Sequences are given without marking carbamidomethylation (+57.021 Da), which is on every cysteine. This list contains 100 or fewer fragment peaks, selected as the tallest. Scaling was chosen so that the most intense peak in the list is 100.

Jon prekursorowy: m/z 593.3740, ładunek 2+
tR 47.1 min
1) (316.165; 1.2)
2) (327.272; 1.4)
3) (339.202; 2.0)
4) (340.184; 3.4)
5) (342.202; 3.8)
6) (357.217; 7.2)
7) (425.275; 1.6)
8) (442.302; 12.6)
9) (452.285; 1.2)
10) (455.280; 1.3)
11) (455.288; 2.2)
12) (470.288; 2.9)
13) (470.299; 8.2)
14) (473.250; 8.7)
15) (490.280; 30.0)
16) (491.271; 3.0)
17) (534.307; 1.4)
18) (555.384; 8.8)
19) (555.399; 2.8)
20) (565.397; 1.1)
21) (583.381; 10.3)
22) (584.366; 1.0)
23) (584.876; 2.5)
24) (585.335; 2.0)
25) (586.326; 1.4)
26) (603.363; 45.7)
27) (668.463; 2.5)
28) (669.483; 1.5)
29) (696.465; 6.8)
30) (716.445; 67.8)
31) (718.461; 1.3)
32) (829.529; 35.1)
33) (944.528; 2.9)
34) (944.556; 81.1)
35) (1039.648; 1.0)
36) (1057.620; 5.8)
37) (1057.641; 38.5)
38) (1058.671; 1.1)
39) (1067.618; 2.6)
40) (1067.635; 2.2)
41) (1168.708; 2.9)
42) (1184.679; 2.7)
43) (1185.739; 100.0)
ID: KLDIIIPAFR, 0.99
Formula: C57H96N14O13 | Monoisotopic mass: 1184.7281 Da | Error: +4.5 ppm | Matched intensity: 91% | Backbone bonds with an ion: 6 of 9
Identified fragments:
ion	m/z
y4+	490.280
y5+	603.363
y6+	716.445
y7+	829.529
y8+	944.556
y9+	1057.641
b3+	357.217
b4+	470.299
b5+	583.381
b6+	696.465
y4-NH3+	473.250
b3-H2O+	339.202
b3-NH3+	340.184
b4-H2O+	452.285
a4+	442.302
a5+	555.384
precursor-H2O++	584.366
precursor+	1185.739
internal-PAF	316.165
internal-LDI	342.202
internal-LDII	455.288

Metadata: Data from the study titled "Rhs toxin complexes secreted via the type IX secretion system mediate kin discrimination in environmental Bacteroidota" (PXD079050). The origin of the sample is Chryseobacterium nematophagum. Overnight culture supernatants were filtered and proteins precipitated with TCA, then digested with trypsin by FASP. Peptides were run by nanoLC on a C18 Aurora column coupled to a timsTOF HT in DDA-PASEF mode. Enzyme: trypsin. What were the spectra measured on? timsTOF HT.